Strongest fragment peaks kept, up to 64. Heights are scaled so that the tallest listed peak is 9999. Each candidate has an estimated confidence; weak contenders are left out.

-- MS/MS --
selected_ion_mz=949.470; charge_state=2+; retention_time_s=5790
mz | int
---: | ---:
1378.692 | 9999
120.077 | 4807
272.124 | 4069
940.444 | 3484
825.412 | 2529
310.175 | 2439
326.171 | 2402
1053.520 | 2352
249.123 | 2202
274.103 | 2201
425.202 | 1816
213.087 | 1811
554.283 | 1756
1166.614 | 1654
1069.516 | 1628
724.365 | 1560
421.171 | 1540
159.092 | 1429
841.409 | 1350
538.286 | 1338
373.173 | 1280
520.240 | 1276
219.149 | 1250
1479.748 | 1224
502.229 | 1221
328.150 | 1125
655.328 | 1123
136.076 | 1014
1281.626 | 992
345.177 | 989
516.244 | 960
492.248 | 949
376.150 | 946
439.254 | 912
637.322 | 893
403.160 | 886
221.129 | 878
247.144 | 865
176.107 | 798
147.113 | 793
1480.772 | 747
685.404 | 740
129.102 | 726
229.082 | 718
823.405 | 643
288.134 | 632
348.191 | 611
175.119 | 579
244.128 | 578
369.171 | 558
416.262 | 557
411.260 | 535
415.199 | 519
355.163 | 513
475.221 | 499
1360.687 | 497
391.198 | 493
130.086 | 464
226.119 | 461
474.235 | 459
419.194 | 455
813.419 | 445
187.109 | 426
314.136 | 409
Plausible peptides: {"GDVFTPDLIDTWIDYK": "99%"}
Modifications: none | Formula: C89H128N18O28 | Theoretical neutral mass: 1896.9145 Da | Share of listed intensity explained: 70% | Bonds covered: 13 of 15 | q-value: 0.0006 | Source protein: Glutamine synthetase (glnA, A0A564ZKI3) | Residues: 433-448
Peak identities:
147.113: y1
310.175: y2
425.202: y3
538.286: y4
724.365: y5
825.412: y6
940.444: y7
1053.520: y8
1166.614: y9
1281.626: y10
1378.692: y11
1479.748: y12
272.124: b3
419.194: b4
520.240: b5
129.102: y1-H2O
130.086: y1-NH3
1360.687: y11-H2O
502.229: b5-H2O
244.128: a3
391.198: a4
492.248: a5
213.087: int(PD)
219.149: int(VF-CO)
221.129: int(FT-CO)
247.144: int(VF)
249.123: int(FT)
288.134: int(TW)
314.136: int(TPD)
326.171: int(PDL)
348.191: int(VFT)
403.160: int(DTW)
415.199: int(WID)
439.254: int(PDLI)
516.244: int(IDTW)
554.283: int(PDLID)
655.328: int(PDLIDT)
136.076: Y immonium
159.092: W immonium

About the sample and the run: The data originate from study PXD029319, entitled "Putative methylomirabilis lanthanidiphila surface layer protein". Taxon: Candidatus Methylomirabilis lanthanidiphila. Recorded for this sample: material: enriched S-layer patches from bioreactor enrichment culture; medium: nitrite mineral medium with methane; extract: S-layer enrichment (SDS boiling, ultracentrifugation). The digest was prepared with trypsin. Tandem mass spectra were obtained on Q Exactive.